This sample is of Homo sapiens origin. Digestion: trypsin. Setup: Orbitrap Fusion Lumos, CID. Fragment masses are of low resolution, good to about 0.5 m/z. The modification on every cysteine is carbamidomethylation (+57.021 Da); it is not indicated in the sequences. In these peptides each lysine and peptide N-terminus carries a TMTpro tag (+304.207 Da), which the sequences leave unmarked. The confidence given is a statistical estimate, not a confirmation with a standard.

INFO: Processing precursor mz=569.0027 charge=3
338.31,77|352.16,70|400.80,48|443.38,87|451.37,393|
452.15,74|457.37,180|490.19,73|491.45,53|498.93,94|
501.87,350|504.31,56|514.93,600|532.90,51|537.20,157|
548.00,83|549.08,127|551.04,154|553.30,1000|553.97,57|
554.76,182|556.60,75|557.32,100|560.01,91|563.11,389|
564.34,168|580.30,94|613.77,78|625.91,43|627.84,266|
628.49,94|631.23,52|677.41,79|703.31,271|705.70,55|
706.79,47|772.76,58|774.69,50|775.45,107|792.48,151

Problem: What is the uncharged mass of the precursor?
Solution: Mass (neutral) 1703.986 Da, computed as (m/z − 1.00728) × 3.

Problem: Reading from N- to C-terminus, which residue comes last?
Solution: K, lysine.

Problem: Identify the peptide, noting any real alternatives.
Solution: M(ox)NHPDLLIK
Match confidence: 0.85
Close rivals: M(ox)NHPLDLIK (confidence 0.10)
Two adjacent residues could be the other way round.

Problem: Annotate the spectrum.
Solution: b3^2 at 352.16 | b4^2 at 400.80 | y1 at 451.37 | y6^2 at 501.87 | b6^2 at 514.93 | parent-H2O^3 at 563.11 | b8^2 or y8^2 at 627.84 | y3 at 677.41 | b3 at 703.31

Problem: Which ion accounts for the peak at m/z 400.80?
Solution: The peak at m/z 400.80 is b4^2: the first 4 residues (MNHP), charge 2+.